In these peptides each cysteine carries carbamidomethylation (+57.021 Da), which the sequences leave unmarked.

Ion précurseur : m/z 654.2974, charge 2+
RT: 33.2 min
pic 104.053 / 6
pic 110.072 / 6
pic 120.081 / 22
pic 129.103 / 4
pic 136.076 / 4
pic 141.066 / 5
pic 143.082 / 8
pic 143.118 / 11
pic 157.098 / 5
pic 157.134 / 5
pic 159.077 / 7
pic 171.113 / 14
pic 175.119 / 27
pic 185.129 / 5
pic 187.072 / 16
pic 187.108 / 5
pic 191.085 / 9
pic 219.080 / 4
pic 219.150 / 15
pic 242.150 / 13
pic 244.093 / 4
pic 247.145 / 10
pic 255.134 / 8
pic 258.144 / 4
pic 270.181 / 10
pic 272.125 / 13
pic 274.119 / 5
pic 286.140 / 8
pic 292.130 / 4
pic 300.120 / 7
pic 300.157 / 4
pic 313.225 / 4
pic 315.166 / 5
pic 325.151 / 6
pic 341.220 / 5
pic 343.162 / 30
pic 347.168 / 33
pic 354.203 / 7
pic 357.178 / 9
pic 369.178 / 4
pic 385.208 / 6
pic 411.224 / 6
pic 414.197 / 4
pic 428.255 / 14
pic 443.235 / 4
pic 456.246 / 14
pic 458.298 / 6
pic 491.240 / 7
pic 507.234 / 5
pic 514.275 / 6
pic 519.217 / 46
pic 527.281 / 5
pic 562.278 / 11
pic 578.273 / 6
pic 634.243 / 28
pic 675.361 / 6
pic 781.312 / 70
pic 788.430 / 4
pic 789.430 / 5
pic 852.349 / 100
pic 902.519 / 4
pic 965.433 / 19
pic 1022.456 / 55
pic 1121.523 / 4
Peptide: ADVGLAFDGDGDR, probability 99%
Monoisotopic mass: 1306.5790 Da; Precursor mass error: +1.0 ppm; Explained intensity: 75%; Bond coverage: 9 of 12; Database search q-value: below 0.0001; From protein: Phosphoglucosamine mutase (glmM, Q7MYY3); Protein positions: 234-246; Protein's organism: Photorhabdus laumondii; Residues whose order the peaks leave open: A1-D2, G9-D10, G11-D12
Identified fragments: immonium F (120.081), int VG-CO (129.103), int GL-CO (143.118), int VG (157.098), int LA-CO (157.134), a2 (159.077), int GL (171.113), y1 (175.119), int LA (185.129), b2 (187.072), int GLA (242.150), a3 (258.144), int VGL (270.181), int DVG (272.125), b3 (286.140), a4 (315.166), b4-H2O (325.151), int VGLA (341.220), b4 (343.162), y3 (347.168), int DVGL (385.208), a5 (428.255), b5 (456.246), y5 (519.217), b6 (527.281), y6 (634.243), y7 (781.312), y8 (852.349), y9 (965.433), y10 (1022.456), y11 (1121.523)

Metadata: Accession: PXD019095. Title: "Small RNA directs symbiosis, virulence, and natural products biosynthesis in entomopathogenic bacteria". Sample: Photorhabdus laumondii. For digestion, trypsin was used. The mass spectrometer used for acquisition was Q Exactive.